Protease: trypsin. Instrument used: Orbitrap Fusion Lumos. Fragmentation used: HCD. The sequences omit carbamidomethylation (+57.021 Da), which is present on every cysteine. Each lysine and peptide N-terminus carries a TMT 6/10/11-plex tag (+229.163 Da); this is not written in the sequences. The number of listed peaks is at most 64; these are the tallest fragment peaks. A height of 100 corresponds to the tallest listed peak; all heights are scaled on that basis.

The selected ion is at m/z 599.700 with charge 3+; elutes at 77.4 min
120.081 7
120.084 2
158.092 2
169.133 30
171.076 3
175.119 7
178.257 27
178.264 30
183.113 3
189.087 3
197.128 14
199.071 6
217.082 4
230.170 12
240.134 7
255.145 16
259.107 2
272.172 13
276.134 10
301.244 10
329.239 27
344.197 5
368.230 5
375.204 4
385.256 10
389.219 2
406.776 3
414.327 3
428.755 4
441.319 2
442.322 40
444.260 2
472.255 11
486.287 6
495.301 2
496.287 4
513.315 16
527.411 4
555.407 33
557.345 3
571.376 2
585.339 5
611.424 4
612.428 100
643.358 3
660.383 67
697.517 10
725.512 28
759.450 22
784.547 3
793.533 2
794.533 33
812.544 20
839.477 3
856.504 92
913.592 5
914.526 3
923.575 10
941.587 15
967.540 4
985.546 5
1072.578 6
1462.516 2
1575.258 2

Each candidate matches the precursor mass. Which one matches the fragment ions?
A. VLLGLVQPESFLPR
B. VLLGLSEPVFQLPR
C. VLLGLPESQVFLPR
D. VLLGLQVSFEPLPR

Choose B, VLLGLSEPVFQLPR. Matched b and y ions by option: 9 for A, 17 for B, 10 for C and 9 for D.

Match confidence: secure, 99%
Matched peaks: [(120.081, "imm F"), (158.092, "y(1)-NH3+"), (169.133, "PV-CO internal"), (175.119, "y(1)+"), (189.087, "SE-CO internal"), (197.128, "PV internal"), (199.071, "SE-H2O internal"), (217.082, "SE internal"), (230.170, "whole tag"), (255.145, "y(2)-NH3+"), (272.172, "y(2)+"), (276.134, "FQ internal"), (301.244, "a(1)+"), (329.239, "b(1)+"), (344.197, "PVF internal"), (368.230, "y(3)-NH3+"), (375.204, "VFQ internal"), (385.256, "y(3)+"), (389.219, "FQL internal"), (414.327, "a(2)+"), (428.755, "y(7)++"), (442.322, "b(2)+"), (472.255, "PVFQ internal"), (495.301, "y(4)-H2O+"), (496.287, "y(4)-NH3+"), (513.315, "y(4)+"), (527.411, "a(3)+"), (555.407, "b(3)+"), (585.339, "PVFQL internal"), (612.428, "b(4)+"), (643.358, "y(5)-NH3+"), (660.383, "y(5)+"), (697.517, "a(5)+"), (725.512, "b(5)+"), (759.450, "y(6)+"), (784.547, "a(6)+"), (794.533, "b(6)-H2O+"), (812.544, "b(6)+"), (839.477, "y(7)-NH3+"), (856.504, "y(7)+"), (913.592, "a(7)+"), (923.575, "b(7)-H2O+"), (941.587, "b(7)+"), (967.540, "y(8)-H2O+"), (985.546, "y(8)+"), (1072.578, "y(9)+")]